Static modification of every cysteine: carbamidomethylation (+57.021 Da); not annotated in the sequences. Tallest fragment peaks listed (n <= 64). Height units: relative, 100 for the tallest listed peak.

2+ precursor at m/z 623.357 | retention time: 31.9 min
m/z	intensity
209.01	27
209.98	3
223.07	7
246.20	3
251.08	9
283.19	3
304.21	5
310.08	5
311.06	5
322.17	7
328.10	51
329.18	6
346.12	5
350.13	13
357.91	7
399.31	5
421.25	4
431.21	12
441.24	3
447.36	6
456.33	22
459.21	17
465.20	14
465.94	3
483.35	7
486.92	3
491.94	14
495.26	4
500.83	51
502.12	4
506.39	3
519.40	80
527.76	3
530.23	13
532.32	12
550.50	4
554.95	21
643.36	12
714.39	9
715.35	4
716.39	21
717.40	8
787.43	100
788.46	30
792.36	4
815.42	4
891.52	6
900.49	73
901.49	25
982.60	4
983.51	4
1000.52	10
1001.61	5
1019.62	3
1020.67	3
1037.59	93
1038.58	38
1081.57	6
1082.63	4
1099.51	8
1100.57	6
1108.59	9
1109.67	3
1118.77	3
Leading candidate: HAHIALATNAVK
Estimated confidence: 99%
Modifications: none | Molecular formula: C55H92N18O15 | Calculated mass: 1244.6990 Da | Share of listed intensity explained: 82% | Cleavages seen: 11 of 11 | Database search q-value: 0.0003 | Source protein: NADH oxidase (NOxase) (nox, Q601A3) | Protein's organism: Mesomycoplasma hyopneumoniae | Observed mass: 1244.699 Da | Residues whose order the peaks leave open: none
Peak assignments: y2 at 246.20; y4 at 431.21; y5 at 532.32; y7 at 716.39; y8 at 787.43; y9 at 900.49; y10 at 1037.59; y10^2 at 519.40; y11 at 1108.59; y11^2 at 554.95; b2 at 209.01; b3 at 346.12; b4 at 459.21; b5 at 530.23; b6 at 643.36; b7 at 714.39; b8 at 815.42; b9^2 at 465.20; b10 at 1000.52; b10^2 at 500.83; b11 at 1099.51; y10-H2O at 1019.62; b3-H2O at 328.10; b4-H2O at 441.24; b10-H2O at 982.60; b11-H2O at 1081.57; b7 13C at 715.35; y7 13C at 717.40; y8 13C at 788.46; y9 13C at 901.49; b10 13C at 1001.61; y10 13C at 1038.58; b11 13C at 1100.57; y11 13C at 1109.67

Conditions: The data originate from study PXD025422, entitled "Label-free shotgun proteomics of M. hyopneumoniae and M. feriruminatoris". The study covers Mesomycoplasma hyopneumoniae 232 and Mycoplasma feriruminatoris. Experimental condition: strain: 232; material: cells; medium: Hayflick medium without glucose with 0.5% sodium pyruvate; time: 48 h growth. Protease: trypsin. Acquisition details: instrument LTQ Orbitrap Velos, fragmentation CID. Fragments were measured at unit resolution, so match them within 0.5 m/z.